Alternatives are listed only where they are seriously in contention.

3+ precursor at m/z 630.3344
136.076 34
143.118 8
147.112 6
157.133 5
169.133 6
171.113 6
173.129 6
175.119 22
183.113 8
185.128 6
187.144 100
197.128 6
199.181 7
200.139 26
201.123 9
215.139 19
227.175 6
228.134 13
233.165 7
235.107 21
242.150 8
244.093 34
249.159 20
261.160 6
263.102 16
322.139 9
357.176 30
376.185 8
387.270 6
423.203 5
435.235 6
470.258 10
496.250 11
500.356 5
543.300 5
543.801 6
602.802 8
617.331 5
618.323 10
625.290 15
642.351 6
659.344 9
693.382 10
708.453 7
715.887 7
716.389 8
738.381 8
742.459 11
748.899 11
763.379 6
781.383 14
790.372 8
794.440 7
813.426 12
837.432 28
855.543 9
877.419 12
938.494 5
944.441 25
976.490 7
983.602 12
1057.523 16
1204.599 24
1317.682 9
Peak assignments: 136.076 -> Imm-Y, 147.112 -> y1, 187.144 -> a2, 197.128 -> b2-H2O, 199.181 -> LL-CO internal, 215.139 -> b2, 227.175 -> LL internal, 233.165 -> LF-CO internal, 242.150 -> QL internal, 244.093 -> DQ internal, 261.160 -> LF internal, 357.176 -> LDQ internal, 376.185 -> y3, 470.258 -> LDQL internal, 602.802 -> y9^2+, 618.323 -> y5, 659.344 -> y10^2+, 715.887 -> y11^2+, 716.389 -> y11^2+ isotope, 763.379 -> y6-H2O, 781.383 -> y6, 837.432 -> y13^2+, 944.441 -> y7, 1057.523 -> y8, 1204.599 -> y9, 1317.682 -> y10
Proposed sequence: TLDQLLFLYYNKNDK selected as M+1, probable
Mods: none
Explained intensity: 55%
Backbone bonds with an ion: 10 of 14
Order taken from the database: T1-L2, D3-Q4, N11-K12, N13-D14

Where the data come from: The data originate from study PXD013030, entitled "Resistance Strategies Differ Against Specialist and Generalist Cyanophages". Recorded for this sample: organism: Synechococcus; treatment: cyanophage infection. The protein sample was treated with trypsin for digestion. Run on Q Exactive, fragmented with HCD.